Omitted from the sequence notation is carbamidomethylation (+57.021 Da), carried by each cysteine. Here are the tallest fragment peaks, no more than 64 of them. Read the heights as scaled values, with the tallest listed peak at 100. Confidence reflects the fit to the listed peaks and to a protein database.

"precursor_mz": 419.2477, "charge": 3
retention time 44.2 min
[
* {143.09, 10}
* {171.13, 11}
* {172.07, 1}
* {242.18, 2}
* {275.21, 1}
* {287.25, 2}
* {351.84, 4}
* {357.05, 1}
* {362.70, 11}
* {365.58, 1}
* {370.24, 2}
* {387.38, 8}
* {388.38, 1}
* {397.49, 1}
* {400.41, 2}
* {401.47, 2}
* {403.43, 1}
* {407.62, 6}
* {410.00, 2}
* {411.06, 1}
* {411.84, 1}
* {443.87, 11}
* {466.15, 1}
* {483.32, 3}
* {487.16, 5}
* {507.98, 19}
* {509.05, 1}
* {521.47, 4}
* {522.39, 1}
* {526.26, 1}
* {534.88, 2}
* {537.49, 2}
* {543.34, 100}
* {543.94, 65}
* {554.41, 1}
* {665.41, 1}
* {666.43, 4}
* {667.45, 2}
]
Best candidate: GIAQLAELRER [99%]
PTMs: none
Precursor mass error: +13.4 ppm
Share of listed intensity explained: 62%
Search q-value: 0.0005
Measured neutral mass: 1254.721 Da
Stretches of unproven order: G1-I2, E7-R11
Peaks accounted for:
- 543.34: y9²⁺
- 507.98: y8²⁺
- 171.13: b2
- 443.87: y7²⁺
- 362.70: y9³⁺
- 143.09: a2
- 387.38: y6²⁺
- 351.84: y5²⁺
- 666.43: b7-NH3
- 483.32: b5
- 242.18: b3
- 667.45: b7-NH3 13C

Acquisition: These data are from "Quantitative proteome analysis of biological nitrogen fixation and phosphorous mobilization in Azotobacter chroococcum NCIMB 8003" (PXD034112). Recorded for this sample: organism: Azotobacter chroococcum; strain: NCIMB 8003; material: cells. Digestion enzyme: trypsin. Acquired on Orbitrap Fusion with CID. Fragment masses are of low resolution, good to about 0.5 m/z.